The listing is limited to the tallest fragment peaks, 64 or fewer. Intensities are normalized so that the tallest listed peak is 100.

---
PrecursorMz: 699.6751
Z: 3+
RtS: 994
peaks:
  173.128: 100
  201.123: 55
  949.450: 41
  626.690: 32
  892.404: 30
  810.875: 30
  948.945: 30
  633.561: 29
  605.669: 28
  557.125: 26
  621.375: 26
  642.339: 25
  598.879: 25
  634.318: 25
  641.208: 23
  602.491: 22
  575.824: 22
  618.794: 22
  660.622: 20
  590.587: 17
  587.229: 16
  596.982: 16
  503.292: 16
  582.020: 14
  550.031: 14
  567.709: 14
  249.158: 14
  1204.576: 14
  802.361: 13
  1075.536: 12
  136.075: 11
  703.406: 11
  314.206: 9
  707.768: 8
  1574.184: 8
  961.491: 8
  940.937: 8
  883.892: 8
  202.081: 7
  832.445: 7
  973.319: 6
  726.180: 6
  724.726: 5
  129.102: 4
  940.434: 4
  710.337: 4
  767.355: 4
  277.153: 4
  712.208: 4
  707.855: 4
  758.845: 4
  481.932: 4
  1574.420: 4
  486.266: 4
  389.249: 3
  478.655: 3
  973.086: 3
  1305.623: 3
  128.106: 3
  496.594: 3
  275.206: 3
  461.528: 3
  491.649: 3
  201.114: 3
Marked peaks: y2 (275.206) | y3 (389.249) | y4 (503.292) | y6 (703.406) | y7 (832.445) | y8 (961.491) | y9 (1075.536) | y10 (1204.576) | y11 (1305.623) | y12^2 (710.337) | y13^2 (767.355) | y14^2 (810.875) | y15^2 (892.404) | y16^2 (948.945) | b2 (201.123) | b3 (314.206) | y1-H2O (129.102) | y4-NH3 (486.266) | y13-NH3^2 (758.845) | y14-NH3^2 (802.361) | y15-NH3^2 (883.892) | y16-NH3^2 (940.434) | a2 (173.128) | internal SN (202.081) | internal IY-CO (249.158) | internal IY (277.153) | Imm-Y (136.075) | y16-NH3^2 iso1 (940.937) | y16^2 iso1 (949.450)
Top candidate: TVIYSNNTENEETVNNKK (confident)
Modified residues: none | Mass error: +0.6 ppm | Share of listed intensity explained: 49% | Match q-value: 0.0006 | Measured neutral mass: 2096.003 Da

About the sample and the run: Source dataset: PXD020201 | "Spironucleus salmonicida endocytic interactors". Species: Spironucleus salmonicida. The sample: extract: native anti-HA co-immunoprecipitation eluate. Proteolysis was carried out with trypsin. The measurements were made on Orbitrap Fusion Lumos.